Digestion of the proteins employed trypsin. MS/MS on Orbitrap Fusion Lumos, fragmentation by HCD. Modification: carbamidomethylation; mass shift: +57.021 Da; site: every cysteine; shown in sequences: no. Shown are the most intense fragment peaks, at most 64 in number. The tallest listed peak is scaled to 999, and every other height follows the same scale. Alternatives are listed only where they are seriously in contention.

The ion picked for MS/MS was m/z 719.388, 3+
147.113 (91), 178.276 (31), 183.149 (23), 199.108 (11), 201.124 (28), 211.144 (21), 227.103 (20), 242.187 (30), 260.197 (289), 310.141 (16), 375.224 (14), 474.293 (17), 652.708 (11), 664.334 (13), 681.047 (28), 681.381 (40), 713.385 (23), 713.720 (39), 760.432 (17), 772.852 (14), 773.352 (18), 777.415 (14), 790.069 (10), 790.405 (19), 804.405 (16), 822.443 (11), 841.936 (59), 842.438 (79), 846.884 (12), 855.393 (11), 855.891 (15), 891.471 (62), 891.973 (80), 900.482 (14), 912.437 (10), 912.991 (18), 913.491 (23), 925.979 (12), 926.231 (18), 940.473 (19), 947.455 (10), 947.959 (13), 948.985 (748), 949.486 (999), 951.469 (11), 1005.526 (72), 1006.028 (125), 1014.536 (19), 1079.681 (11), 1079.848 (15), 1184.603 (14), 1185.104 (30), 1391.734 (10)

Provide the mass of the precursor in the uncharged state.
It is 2155.142 Da, since (m/z − 1.00728) × 3 gives that value.

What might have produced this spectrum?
{"DIQRFFSGYGRLLEVDLK": "99%"}

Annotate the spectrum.
147.113: y1; 201.124: a2; 242.187: y2-H2O; 260.197: y2; 375.224: y3; 474.293: y4; 664.334: b11++; 681.047: y17+++; 681.381: y17+++ isotope; 713.385: prec-H2O+++; 713.720: prec-NH3+++; 777.415: b13++; 822.443: y14++; 841.936: b14++; 842.438: b14++ isotope; 891.471: b15++; 891.973: y15-NH3++; 940.473: b16-NH3++; 948.985: b16++; 949.486: b16++ isotope; 951.469: b8; 1005.526: b17++; 1006.028: b17++ isotope